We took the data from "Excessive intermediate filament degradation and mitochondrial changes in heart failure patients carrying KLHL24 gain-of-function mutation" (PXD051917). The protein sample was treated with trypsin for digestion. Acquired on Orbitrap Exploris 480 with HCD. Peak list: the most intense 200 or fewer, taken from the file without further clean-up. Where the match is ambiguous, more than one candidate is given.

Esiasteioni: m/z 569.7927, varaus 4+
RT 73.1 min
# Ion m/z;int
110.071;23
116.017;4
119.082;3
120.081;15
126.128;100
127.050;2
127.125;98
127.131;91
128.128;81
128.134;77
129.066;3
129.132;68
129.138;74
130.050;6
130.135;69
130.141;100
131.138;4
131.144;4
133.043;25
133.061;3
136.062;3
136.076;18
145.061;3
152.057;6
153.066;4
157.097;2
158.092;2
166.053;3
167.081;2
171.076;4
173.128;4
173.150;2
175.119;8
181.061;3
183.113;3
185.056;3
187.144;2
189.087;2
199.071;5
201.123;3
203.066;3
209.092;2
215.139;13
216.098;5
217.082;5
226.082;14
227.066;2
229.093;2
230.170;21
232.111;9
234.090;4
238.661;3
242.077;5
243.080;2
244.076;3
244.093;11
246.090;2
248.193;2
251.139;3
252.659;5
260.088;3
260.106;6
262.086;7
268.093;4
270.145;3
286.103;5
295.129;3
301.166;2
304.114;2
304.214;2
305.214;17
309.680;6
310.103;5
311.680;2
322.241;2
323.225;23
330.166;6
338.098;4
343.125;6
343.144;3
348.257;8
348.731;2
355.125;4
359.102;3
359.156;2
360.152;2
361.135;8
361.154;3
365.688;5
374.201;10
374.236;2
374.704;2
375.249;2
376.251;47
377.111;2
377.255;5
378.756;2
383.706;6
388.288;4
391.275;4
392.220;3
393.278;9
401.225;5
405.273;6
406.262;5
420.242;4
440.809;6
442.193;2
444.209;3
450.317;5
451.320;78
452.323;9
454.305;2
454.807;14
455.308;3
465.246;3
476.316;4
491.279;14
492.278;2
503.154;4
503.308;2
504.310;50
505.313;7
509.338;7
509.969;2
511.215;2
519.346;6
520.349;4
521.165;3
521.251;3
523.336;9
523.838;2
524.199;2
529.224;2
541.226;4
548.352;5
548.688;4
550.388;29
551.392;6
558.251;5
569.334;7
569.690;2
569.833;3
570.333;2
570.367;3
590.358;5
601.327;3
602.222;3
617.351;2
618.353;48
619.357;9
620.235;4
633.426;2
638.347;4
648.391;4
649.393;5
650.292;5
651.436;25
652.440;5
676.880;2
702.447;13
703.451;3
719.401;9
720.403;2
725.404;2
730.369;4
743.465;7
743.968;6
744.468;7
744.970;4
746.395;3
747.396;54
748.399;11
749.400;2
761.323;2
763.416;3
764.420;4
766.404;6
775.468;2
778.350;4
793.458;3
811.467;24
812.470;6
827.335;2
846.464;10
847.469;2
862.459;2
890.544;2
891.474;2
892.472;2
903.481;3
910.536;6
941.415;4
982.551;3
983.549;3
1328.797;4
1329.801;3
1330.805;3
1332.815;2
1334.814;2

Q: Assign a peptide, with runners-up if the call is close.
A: [TMTpro]-AQNEVGSDTC[Carbamidomethyl]VC[Carbamidomethyl]TVK[TMTpro]
Estimated confidence: very strong

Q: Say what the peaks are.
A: y1 = 451.320 | y2 = 550.388 | y3 = 651.436 | y4 = 811.467 | y5 = 910.536 | b1 = 376.251 | b2 = 504.310 | b3 = 618.353 | b4 = 747.396 | b5 = 846.464 | b6 = 903.481 | y3-H2O = 633.426 | y4-H2O = 793.458 | b3-NH3 = 601.327 | b4-NH3 = 730.369 | a1 = 348.257 | a2 = 476.316 | a3 = 590.358 | a4 = 719.401 | int. GS-H2O = 127.050 | int. GS = 145.061 | int. VG = 157.097 | int. TV-CO = 173.128 | int. TV-H2O = 183.113 | int. SD-H2O = 185.056 | int. DT-CO = 189.087 | int. DT-H2O = 199.071 | int. TV = 201.123 | int. SD = 203.066 | int. NE-CO = 216.098 | int. DT = 217.082 | int. NE-H2O = 226.082 | int. C[Carbamidomethyl]V-CO = 232.111 | int. TC[Carbamidomethyl]-CO = 234.090 | int. GSD-H2O = 242.077 | int. TC[Carbamidomethyl]-H2O = 244.076 | int. NE = 244.093 | int. GSD = 260.088 | int. C[Carbamidomethyl]V = 260.106 | int. TC[Carbamidomethyl] = 262.086 | int. SDT-H2O = 286.103 | int. SDT = 304.114 | int. TC[Carbamidomethyl]V-H2O = 343.144 | int. DTC[Carbamidomethyl]-H2O = 359.102 | int. VGSD = 359.156 | int. GSDT = 361.135 | int. TC[Carbamidomethyl]V = 361.154 | int. DTC[Carbamidomethyl] = 377.111 | imm(C(cam)) = 133.043 | whole tag = 305.214 | reporter = 126.128 | reporter = 127.125 | reporter = 127.131 | reporter = 128.128 | reporter = 128.134 | reporter = 129.132 | reporter = 129.138 | reporter = 130.135 | reporter = 130.141 | reporter = 131.138 | reporter = 131.144 | b1 isotope = 377.255 | y1 isotope = 452.323 | b2 isotope = 505.313 | y2 isotope = 551.392 | b3 isotope = 619.357 | y3 isotope = 652.440 | a4 isotope = 720.403 | b4 isotope = 748.399 | b4 2nd isotope = 749.400 | y4 isotope = 812.470 | b5 isotope = 847.469

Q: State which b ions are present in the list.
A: b1, b2, b3, b4, b5 and b6.

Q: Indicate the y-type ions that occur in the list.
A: y1, y2, y3, y4 and y5.

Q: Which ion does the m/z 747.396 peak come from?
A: For m/z 747.396, the assignment is b4: the first 4 residues (AQNE), charge 1+.